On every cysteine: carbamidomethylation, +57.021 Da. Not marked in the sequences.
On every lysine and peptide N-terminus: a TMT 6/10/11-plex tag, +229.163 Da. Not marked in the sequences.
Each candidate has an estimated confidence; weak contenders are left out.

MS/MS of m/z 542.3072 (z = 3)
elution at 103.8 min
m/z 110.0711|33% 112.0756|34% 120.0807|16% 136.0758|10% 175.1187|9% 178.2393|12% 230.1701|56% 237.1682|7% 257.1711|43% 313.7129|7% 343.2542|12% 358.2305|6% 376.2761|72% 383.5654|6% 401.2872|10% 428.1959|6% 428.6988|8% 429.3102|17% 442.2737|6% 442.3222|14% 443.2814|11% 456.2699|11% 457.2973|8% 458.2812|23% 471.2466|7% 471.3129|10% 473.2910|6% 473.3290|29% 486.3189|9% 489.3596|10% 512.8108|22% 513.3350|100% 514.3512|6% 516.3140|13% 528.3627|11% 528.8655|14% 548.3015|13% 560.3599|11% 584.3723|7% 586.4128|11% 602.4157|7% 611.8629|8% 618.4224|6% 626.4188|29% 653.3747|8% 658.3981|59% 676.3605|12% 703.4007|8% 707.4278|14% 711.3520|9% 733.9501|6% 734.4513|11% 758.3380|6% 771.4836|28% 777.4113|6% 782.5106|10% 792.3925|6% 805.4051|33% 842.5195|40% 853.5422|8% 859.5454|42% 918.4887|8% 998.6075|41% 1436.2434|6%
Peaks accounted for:
120.0807: immonium F
230.1701: intact tag
237.1682: y2++
376.2761: y1
473.3290: y2
548.3015: b3
560.3599: y3
676.3605: b4
707.4278: y4
777.4113: a5
805.4051: b5
918.4887: b6
First choice: GFNQEIFSPK
How sure: 99%
Also possible: none close
Modified residues: only the fixed ones
Chemical formula: C70[13C]8H119N15[15N]2O20
Calculated mass: 1623.9026 Da
Share of listed intensity explained: 25%
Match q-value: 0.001
Order taken from the database: G1-N3

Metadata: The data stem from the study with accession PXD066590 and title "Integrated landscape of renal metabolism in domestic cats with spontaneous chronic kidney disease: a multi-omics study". Organism of origin: Felis catus. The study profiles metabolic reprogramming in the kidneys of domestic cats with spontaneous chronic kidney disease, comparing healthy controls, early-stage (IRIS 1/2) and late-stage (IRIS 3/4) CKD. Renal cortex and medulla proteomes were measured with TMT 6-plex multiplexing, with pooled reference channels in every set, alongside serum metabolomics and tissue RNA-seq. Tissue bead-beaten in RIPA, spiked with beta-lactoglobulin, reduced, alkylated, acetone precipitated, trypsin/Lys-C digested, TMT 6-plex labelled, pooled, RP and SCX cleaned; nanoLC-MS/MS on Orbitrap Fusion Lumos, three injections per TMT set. Sample conditions: material: kidney medulla. Proteins were proteolysed with trypsin. Acquired on Orbitrap Fusion Lumos.